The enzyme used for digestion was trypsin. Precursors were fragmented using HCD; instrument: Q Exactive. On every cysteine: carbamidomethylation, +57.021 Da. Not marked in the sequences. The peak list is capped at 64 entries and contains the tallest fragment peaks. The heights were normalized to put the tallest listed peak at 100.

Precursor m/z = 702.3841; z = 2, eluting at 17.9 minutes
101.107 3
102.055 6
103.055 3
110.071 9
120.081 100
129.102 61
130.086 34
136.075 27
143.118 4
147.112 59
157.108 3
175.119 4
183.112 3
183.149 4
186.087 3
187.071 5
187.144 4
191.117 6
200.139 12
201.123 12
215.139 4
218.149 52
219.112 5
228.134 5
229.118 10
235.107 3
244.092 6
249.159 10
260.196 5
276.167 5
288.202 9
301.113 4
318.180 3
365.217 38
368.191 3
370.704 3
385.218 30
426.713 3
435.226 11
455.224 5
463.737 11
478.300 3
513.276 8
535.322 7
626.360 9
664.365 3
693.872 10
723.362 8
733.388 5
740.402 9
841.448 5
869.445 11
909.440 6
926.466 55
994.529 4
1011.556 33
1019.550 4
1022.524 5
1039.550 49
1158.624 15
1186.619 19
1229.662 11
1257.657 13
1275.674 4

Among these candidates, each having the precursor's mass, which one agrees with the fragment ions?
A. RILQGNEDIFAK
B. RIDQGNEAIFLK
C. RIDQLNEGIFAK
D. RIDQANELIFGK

Best fit: C
The number of matched b and y ions is 9 for A, 6 for B, 19 for C and 5 for D.

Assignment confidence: firm, 99%
Peak assignments: 120.08 immonium F, 129.10 y1-H2O, 147.11 y1, 926.47 b8, 218.15 y2, 1039.55 b9, 365.22 y3, 130.09 y1-NH3, 1011.56 a9, 385.22 b3, 1186.62 b10, 1158.62 a10, 1257.66 b11, 201.12 y2-NH3, 200.14 y2-H2O, 869.45 b7, 463.74 b8++, 1229.66 a11, 435.23 b7++, 229.12 int(ID), 693.87 prec-NH3++, 740.40 b6, 626.36 b5, 513.28 b4, 535.32 y5, 244.09 int(DQ), 909.44 b8-NH3, 191.12 int(FA-CO), 102.06 immonium E, 187.07 int(EG), 841.45 a7, 228.13 int(LN), 1022.52 b9-NH3, 219.11 int(FA), 455.22 b8-NH3++, 301.11 int(NEG), 1019.55 y9, 370.70 b6++, 368.19 b3-NH3, 426.71 b7-NH3++, 478.30 y4, 318.18 int(GIF), 101.11 immonium K, 664.37 y6